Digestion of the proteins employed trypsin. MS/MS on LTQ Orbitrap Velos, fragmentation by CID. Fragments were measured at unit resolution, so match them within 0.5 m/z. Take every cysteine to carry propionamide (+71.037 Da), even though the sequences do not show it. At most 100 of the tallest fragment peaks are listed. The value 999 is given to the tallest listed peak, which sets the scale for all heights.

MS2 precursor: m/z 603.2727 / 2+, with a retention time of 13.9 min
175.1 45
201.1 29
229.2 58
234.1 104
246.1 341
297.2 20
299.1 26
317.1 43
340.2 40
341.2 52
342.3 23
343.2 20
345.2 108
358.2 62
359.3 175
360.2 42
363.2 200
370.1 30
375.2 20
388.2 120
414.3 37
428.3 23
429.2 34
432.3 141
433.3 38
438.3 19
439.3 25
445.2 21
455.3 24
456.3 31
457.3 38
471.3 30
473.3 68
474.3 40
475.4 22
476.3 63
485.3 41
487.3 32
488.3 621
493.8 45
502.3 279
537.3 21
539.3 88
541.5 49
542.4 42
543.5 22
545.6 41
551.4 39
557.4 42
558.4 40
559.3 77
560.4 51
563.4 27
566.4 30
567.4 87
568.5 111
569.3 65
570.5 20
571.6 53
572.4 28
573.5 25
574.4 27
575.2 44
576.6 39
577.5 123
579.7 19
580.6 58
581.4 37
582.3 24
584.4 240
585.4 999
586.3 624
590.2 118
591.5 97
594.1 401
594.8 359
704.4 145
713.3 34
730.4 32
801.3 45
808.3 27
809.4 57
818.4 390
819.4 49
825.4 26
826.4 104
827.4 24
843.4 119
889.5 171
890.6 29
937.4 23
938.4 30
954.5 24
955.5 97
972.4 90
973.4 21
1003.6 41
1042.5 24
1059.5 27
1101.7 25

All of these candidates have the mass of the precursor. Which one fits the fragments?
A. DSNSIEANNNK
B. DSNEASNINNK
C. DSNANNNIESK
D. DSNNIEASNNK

(C)
b and y ions matched to peaks: 10 for A, 10 for B, 17 for C and 9 for D.

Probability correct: 99%
Fragment ions: y2 (234.1), y3 (363.2), y4 (476.3), y5 (590.2), y6 (704.4), y7 (818.4), y8 (889.5), b3 (317.1), b4 (388.2), b7 (730.4), b8 (843.4), b9 (972.4), b10 (1059.5), y3-H2O (345.2), b3-H2O (299.1), b4-H2O (370.1), b7-NH3 (713.3), b8-H2O (825.4), b8-NH3 (826.4), b9-NH3 (955.5), a2 (175.1), b5 or y9(2+) (502.3), precursor-H2O(2+) (594.1), y7 isotope (819.4), b8-NH3 isotope (827.4), y8 isotope (890.6), b9 isotope (973.4)